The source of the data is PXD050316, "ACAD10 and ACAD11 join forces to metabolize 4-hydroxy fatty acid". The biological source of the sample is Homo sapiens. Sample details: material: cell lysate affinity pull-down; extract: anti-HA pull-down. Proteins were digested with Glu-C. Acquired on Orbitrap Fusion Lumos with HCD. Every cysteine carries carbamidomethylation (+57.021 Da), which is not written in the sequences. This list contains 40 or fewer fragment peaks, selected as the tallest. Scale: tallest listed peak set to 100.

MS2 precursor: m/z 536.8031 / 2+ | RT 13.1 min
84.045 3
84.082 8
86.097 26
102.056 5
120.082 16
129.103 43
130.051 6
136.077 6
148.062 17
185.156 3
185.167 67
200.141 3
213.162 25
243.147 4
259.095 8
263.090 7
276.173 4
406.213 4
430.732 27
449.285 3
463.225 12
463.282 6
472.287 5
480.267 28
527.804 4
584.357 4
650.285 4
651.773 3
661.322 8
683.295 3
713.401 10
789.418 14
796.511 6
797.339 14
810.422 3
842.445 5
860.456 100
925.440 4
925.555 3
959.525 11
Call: LVAKRVEEE
Assignment confidence: very high, 99%
Not ruled out: none in contention
Precursor error: -0.7 ppm
Source protein: Arginine and glutamate-rich protein 1 (ARGLU1, Q9NWB6)
Order taken from the database: R5-E7
Interpreted peaks:
84.045 3 imm E-H2O
84.082 8 imm K-NH3
86.097 26 imm L/I
102.056 5 imm E
120.082 16 unassigned
129.103 43 unassigned
130.051 6 y1-H2O
136.077 6 unassigned
148.062 17 y1
185.156 3 unassigned
185.167 67 a2
200.141 3 int(AK)
213.162 25 b2
243.147 4 unassigned
259.095 8 y2-H2O
263.090 7 unassigned
276.173 4 unassigned
406.213 4 unassigned
430.732 27 y7^2+
449.285 3 unassigned
463.225 12 unassigned
463.282 6 b8^2+
472.287 5 unassigned
480.267 28 y8^2+
527.804 4 precursor-H2O^2+
584.357 4 unassigned
650.285 4 unassigned
651.773 3 unassigned
661.322 8 y5
683.295 3 unassigned
713.401 10 unassigned
789.418 14 y6
796.511 6 b7
797.339 14 unassigned
810.422 3 unassigned
842.445 5 y7-H2O
860.456 100 y7
925.440 4 unassigned
925.555 3 b8
959.525 11 y8